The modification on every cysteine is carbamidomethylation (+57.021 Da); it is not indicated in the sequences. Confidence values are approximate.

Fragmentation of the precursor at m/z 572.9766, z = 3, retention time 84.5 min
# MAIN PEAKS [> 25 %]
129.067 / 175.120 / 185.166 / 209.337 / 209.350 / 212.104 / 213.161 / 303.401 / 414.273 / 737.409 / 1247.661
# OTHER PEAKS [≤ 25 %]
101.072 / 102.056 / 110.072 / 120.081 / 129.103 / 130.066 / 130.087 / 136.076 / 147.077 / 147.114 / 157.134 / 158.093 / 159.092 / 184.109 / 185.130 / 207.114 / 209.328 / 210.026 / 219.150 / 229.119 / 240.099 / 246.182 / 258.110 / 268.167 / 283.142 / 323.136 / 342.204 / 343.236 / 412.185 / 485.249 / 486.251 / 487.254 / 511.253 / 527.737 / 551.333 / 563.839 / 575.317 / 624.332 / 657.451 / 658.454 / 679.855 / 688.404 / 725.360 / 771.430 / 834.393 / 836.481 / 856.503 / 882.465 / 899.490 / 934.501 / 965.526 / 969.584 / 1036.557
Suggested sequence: IVEQPNAEVWHPAVK [0.99]
Mods: none | Elemental formula: C79H121N21O22 | Precursor mass error: +4.9 ppm | Intensity explained: 45% | Cleavages seen: 11 of 14 | Protein match: LD37516p (Dmel\CG11771, Q9VC06) | Taxon: Drosophila melanogaster | Measured neutral mass: 1715.908 Da | Residues whose order the peaks leave open: I1-V2, P5-N6, P12-A13
Peak labels:
101.072 → Q immonium
102.056 → E immonium
110.072 → H immonium
129.103 → y1-H2O
130.087 → y1-NH3
147.114 → y1
159.092 → W immonium
185.166 → a2
213.161 → b2
246.182 → y2
268.167 → internal-PAV
283.142 → internal-PNA
342.204 → b3
412.185 → internal-PNAE
414.273 → y4
511.253 → internal-PNAEV
551.333 → y5
624.332 → y11++
679.855 → y12-NH3++
737.409 → y6
836.481 → y7
965.526 → y8
1036.557 → y9
1247.661 → y11

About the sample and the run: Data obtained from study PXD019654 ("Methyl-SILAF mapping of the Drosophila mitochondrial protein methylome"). Taxonomy: Drosophila melanogaster. Proteins were subjected to digestion with trypsin. Fragmentation used: HCD.